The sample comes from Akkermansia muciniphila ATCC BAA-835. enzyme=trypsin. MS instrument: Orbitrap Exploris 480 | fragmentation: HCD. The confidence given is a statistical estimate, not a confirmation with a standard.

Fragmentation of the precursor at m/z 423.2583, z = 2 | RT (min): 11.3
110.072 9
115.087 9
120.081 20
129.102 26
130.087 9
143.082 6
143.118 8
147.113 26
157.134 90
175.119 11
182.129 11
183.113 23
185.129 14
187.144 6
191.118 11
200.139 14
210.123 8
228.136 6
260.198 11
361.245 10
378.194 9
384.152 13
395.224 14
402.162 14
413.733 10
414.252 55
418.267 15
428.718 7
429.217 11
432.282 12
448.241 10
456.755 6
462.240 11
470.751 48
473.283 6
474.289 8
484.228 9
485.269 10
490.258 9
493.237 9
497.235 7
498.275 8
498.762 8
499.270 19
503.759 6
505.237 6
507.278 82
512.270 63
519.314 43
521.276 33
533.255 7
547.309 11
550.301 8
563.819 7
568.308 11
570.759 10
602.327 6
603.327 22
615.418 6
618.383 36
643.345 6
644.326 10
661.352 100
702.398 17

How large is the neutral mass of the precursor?
From (m/z − 1.00728) × 2 we get 844.502 Da.

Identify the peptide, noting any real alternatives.
QVVTGTIK
Conf.: almost certain, 99%

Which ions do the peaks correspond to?
129.102: y1-H2O, 130.087: y1-NH3, 147.113: y1, 200.139: a2, 210.123: b2-H2O, 228.136: b2, 260.198: y2, 361.245: y3, 414.252: p-H2O(2+), 418.267: y4, 485.269: b5, 519.314: y5, 568.308: b6-H2O, 618.383: y6

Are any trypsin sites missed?
Zero missed sites.